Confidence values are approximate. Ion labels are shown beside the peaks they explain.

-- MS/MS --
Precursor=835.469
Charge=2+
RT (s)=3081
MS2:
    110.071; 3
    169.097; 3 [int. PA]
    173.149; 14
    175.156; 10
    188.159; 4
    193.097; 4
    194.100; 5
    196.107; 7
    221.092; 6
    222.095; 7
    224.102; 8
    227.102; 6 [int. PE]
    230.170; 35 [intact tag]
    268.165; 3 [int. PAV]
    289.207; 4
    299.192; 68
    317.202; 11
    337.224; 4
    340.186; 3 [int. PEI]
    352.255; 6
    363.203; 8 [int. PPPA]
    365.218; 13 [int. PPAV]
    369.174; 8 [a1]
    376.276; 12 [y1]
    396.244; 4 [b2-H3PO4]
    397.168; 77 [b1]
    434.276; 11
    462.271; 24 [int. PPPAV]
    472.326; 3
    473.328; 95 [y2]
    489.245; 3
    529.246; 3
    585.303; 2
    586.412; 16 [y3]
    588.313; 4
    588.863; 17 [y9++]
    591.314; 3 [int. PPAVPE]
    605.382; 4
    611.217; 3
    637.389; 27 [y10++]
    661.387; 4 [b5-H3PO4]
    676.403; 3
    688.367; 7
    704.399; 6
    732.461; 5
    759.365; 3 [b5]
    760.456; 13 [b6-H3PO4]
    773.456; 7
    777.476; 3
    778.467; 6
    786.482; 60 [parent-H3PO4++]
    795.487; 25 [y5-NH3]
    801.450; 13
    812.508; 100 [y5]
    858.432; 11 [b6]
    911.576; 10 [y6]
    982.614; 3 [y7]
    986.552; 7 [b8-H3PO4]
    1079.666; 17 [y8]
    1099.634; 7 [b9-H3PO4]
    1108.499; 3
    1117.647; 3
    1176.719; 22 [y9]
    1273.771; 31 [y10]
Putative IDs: {"[TMT6plex]-S[Phospho]PPPAVPEIPK[TMT6plex]": "confident"}
Calculated monoisotopic mass: 1668.9258 Da
Bonds covered: 9 of 10
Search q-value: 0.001
From protein: Titin (Ttn, A2ASS6)
Organism: Mus musculus
Cleavage: one end was not made by the enzyme
Residues the ladder does not order: P7-E8

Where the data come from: Species sampled: Mus musculus. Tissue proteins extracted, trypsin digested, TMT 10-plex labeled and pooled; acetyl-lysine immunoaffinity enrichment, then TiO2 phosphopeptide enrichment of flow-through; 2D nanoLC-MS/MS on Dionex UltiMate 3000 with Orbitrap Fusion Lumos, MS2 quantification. Conditions of this sample: strain: C57BL/6J; material: quadriceps muscle; extract: TiO2 phosphopeptide enrichment (acetyl-lysine flow-through); sex: male; mixed groups: young, aged, aged + Corylin, pooled reference. Peptides were produced with trypsin as the protease. Acquisition was done on Orbitrap Fusion Lumos.